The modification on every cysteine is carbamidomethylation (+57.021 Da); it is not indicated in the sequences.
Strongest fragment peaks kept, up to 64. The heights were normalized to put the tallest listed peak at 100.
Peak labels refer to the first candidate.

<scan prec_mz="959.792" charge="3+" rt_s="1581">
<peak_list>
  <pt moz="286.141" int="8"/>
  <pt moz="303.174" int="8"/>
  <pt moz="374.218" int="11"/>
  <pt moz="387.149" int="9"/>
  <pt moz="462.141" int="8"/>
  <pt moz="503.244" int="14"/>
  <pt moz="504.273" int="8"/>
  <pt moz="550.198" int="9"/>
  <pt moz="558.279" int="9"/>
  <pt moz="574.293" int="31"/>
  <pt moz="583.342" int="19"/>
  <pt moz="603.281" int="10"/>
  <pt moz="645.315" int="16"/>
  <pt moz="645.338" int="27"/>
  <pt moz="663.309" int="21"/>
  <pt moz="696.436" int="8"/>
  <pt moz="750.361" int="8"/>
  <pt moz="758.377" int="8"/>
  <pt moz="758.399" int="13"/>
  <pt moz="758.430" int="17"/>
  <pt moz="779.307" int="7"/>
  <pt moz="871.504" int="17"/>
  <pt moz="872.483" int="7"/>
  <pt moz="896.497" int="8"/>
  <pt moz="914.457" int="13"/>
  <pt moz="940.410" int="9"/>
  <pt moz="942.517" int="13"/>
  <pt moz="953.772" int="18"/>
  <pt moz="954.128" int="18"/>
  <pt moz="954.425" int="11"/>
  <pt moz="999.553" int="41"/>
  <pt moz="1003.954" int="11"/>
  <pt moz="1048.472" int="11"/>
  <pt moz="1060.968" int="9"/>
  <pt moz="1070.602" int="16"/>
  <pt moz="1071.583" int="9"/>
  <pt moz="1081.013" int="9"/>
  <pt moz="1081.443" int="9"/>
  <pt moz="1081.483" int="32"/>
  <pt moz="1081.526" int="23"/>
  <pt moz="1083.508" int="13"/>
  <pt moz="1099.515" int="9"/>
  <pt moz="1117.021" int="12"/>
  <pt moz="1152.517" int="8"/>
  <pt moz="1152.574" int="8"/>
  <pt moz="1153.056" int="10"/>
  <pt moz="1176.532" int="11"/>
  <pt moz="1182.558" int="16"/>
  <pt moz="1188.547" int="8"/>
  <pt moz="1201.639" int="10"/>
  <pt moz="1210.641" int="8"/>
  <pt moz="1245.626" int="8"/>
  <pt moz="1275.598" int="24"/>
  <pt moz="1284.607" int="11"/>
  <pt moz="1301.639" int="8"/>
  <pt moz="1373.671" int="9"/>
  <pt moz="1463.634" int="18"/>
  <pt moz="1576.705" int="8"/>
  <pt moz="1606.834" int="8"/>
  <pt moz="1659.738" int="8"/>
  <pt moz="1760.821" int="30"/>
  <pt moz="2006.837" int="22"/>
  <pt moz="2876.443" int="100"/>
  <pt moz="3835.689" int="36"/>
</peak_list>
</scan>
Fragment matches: 286.141 [y3-NH3] | 303.174 [y3] | 374.218 [y4] | 462.141 [int(WDC)] | 503.244 [y5] | 574.293 [y6] | 645.338 [y7] | 758.430 [y8] | 871.504 [y9] | 942.517 [y10] | 953.772 [precursor-H2O 3+] | 954.128 [precursor-NH3 3+] | 999.553 [y11] | 1003.954 [b18 2+] | 1048.472 [b9] | 1070.602 [y12] | 1117.021 [b20 2+] | 1152.517 [b21 2+] | 1176.532 [b10] | 1275.598 [b11] | 1284.607 [y14-NH3] | 1301.639 [y14] | 1373.671 [y26-H2O 2+] | 1576.705 [b13] | 2006.837 [b18]
Assignment: LDAYYEHGVQVWDCAAGALIAAEAGAR
Reliability: 99%
Other possibilities: nothing close
Modified residues: only the fixed ones
Chemical formula: C127H189N35O40S
Precursor neutral mass: 2876.354 Da

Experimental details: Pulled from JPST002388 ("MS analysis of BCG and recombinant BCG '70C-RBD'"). Experimental condition: organism: Mycobacterium bovis BCG; medium: Sauton medium; extract: SDS-PAGE gel band, in-gel trypsin digest. The protease used was trypsin. The instrument used was TripleTOF 5600.